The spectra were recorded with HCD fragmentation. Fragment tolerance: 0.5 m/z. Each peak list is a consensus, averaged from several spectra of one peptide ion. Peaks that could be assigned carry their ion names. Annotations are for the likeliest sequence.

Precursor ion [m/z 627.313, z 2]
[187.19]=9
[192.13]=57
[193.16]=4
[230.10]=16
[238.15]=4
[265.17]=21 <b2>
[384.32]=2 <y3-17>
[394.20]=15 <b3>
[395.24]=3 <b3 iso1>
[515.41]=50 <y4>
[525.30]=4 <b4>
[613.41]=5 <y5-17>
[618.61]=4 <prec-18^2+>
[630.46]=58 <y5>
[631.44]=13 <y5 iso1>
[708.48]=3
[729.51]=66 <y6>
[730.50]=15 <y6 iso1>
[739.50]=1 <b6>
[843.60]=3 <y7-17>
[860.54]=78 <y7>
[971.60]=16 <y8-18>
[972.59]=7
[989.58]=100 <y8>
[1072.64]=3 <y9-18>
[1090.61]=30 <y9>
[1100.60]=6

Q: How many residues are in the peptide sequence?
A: The peptide is 10 residues long.

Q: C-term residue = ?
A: Arginine, symbol R.

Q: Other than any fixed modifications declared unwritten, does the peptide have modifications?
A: Modifications to report: none.

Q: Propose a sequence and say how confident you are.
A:
#1 YTEMVDNIIR (near certain, 99%)

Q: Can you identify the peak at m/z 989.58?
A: m/z 989.58 is assigned as y8, that is, the last 8 residues (EMVDNIIR), charge 1+.

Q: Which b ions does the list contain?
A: b2, b3, b4 and b6.

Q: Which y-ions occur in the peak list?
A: y4, y5, y6, y7, y8 and y9.

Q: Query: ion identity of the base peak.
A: That peak, m/z 989.58, is y8: the last 8 residues (EMVDNIIR), charge 1+.